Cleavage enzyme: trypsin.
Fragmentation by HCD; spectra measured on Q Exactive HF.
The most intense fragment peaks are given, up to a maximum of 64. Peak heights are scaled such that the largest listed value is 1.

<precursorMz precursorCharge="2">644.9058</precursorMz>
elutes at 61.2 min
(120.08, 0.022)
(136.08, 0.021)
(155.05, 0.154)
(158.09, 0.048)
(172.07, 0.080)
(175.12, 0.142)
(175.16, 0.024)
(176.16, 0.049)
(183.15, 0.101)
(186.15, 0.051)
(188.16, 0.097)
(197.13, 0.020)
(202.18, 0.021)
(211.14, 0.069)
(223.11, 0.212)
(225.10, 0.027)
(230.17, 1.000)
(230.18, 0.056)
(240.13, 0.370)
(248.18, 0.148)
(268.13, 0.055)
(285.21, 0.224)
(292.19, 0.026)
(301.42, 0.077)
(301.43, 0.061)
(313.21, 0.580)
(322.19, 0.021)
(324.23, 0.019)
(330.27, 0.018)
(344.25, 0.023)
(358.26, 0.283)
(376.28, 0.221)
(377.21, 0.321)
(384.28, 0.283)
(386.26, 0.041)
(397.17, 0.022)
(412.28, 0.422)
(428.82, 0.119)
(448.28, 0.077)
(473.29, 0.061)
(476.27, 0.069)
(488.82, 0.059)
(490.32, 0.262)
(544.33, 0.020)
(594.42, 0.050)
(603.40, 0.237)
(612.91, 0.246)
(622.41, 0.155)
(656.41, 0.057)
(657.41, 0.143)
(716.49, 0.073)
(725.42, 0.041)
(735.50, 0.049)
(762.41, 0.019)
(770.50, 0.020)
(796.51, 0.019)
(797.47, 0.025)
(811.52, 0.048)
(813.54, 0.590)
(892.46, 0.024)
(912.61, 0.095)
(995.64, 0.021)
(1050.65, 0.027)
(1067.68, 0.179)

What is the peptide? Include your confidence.
#1 [+229.1629]-M[+15.9949]VPLLNK[+229.1629] (0.99)

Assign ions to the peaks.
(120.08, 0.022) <n/a>
(136.08, 0.021) <n/a>
(155.05, 0.154) <n/a>
(158.09, 0.048) <n/a>
(172.07, 0.080) <n/a>
(175.12, 0.142) <n/a>
(175.16, 0.024) <n/a>
(176.16, 0.049) <n/a>
(183.15, 0.101) <n/a>
(186.15, 0.051) <n/a>
(188.16, 0.097) <n/a>
(197.13, 0.020) <n/a>
(202.18, 0.021) <n/a>
(211.14, 0.069) <n/a>
(223.11, 0.212) <n/a>
(225.10, 0.027) <n/a>
(230.17, 1.000) <intact tag>
(230.18, 0.056) <n/a>
(240.13, 0.370) <n/a>
(248.18, 0.148) <n/a>
(268.13, 0.055) <n/a>
(285.21, 0.224) <n/a>
(292.19, 0.026) <n/a>
(301.42, 0.077) <n/a>
(301.43, 0.061) <n/a>
(313.21, 0.580) <n/a>
(322.19, 0.021) <n/a>
(324.23, 0.019) <int PLL>
(330.27, 0.018) <n/a>
(344.25, 0.023) <n/a>
(358.26, 0.283) <y1-H2O+>
(376.28, 0.221) <y1+>
(377.21, 0.321) <b1+>
(384.28, 0.283) <n/a>
(386.26, 0.041) <n/a>
(397.17, 0.022) <n/a>
(412.28, 0.422) <b2-CH4SO+>
(428.82, 0.119) <n/a>
(448.28, 0.077) <a2+>
(473.29, 0.061) <y2-NH3+>
(476.27, 0.069) <b2+>
(488.82, 0.059) <n/a>
(490.32, 0.262) <y2+>
(544.33, 0.020) <n/a>
(594.42, 0.050) <n/a>
(603.40, 0.237) <y3+>
(612.91, 0.246) <precursor-CH4SO++>
(622.41, 0.155) <b4-CH4SO+>
(656.41, 0.057) <n/a>
(657.41, 0.143) <n/a>
(716.49, 0.073) <y4+>
(725.42, 0.041) <n/a>
(735.50, 0.049) <b5-CH4SO+>
(762.41, 0.019) <n/a>
(770.50, 0.020) <n/a>
(796.51, 0.019) <y5-NH3+>
(797.47, 0.025) <n/a>
(811.52, 0.048) <n/a>
(813.54, 0.590) <y5+>
(892.46, 0.024) <n/a>
(912.61, 0.095) <y6+>
(995.64, 0.021) <n/a>
(1050.65, 0.027) <n/a>
(1067.68, 0.179) <n/a>